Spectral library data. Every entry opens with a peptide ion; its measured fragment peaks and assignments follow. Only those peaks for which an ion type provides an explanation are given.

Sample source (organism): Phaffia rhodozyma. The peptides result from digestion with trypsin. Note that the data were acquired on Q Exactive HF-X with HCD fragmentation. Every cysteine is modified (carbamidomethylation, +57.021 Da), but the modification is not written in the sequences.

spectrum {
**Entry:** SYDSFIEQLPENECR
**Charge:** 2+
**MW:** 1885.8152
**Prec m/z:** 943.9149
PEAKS
804.330 | 100 (y(6))
1174.515 | 37 (y(9))
917.414 | 26 (y(7))
1045.471 | 19 (y(8))
1287.599 | 18 (y(10))
223.107 | 17 (a(2))
582.219 | 13 (b(5)-H2O)
366.129 | 13 (b(3))
335.149 | 10 (y(2))
251.102 | 10 (b(2))
435.150 | 9 (b(4)-H2O)
578.235 | 9 (y(4))
600.230 | 8 (b(5))
453.162 | 6 (b(4))
1028.449 | 6 (y(8)-NH3)
235.107 | 6 (int(SF))
175.119 | 6 (y(1))
332.124 | 6 (int(DSF-H2O))
787.303 | 5 (y(6)-NH3)
572.234 | 5 (a(5))
371.192 | 5 (int(IEQ))
120.081 | 5 (imm(F))
713.316 | 4 (b(6))
695.303 | 4 (b(6)-H2O)
350.134 | 4 (int(DSF))
1435.670 | 4 (y(11) M+1)
1434.669 | 4 (y(11))
464.192 | 4 (y(3))
1157.501 | 4 (y(9)-H2O M+1)
1156.503 | 4 (y(9)-H2O)
203.066 | 4 (int(DS))
136.076 | 3 (imm(Y))
348.191 | 3 (int(SFI))
348.119 | 3 (b(3)-H2O)
}
P(correct): 99%

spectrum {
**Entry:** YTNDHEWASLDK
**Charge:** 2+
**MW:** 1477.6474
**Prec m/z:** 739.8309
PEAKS
147.113 | 100 (y(1))
262.140 | 94 (y(2))
129.102 | 85 (y(1)-H2O)
136.076 | 78 (imm(Y))
658.299 | 68 (y(11)++)
159.092 | 66 (imm(W))
265.118 | 58 (b(2))
731.323 | 58 (prec-NH3++)
730.824 | 54 (prec-H2O++)
130.086 | 53 (y(1)-NH3)
760.292 | 51 (b(6))
237.123 | 46 (a(2))
607.777 | 45 (y(10)++)
719.372 | 43 (y(6))
848.413 | 40 (y(7))
985.473 | 38 (y(8))
462.256 | 37 (y(4))
110.072 | 35 (imm(H))
1017.405 | 33 (b(8))
244.129 | 26 (y(2)-H2O)
493.240 | 24 (y(8)++)
1214.539 | 24 (y(10))
}
P(correct): 99%